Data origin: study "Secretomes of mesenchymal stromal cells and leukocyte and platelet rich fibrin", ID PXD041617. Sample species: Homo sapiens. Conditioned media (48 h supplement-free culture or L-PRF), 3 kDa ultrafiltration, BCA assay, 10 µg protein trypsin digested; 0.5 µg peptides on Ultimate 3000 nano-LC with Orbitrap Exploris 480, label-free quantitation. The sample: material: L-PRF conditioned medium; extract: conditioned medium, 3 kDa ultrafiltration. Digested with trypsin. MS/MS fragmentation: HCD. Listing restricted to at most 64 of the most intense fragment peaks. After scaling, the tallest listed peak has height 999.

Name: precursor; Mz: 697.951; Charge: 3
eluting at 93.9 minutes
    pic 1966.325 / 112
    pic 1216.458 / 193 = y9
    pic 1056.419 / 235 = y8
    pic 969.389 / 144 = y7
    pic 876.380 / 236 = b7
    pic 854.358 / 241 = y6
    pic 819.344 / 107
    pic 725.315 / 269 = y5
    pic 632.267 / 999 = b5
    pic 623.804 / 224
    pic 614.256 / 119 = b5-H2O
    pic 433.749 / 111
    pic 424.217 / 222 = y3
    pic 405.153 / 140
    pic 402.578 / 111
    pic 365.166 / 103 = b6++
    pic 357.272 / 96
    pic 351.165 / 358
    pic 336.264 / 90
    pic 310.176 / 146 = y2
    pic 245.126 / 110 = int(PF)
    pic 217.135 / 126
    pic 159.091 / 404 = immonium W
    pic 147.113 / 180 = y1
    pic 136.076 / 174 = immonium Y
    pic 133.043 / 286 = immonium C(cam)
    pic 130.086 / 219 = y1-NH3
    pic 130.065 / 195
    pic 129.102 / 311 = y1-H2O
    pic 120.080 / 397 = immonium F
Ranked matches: {"KDSDWPFC(+57.02)SDEDWNYK": "99%"}
Elemental formula: C93H122N22O32S; Share of listed intensity explained: 75%; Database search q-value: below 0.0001; Protein: Fibrinogen alpha chain (FGA, P02671); Protein positions: 48-63; Organism: Homo sapiens; Measured neutral mass: 2090.831 Da; Order taken from the database: K1-W5, D12-W13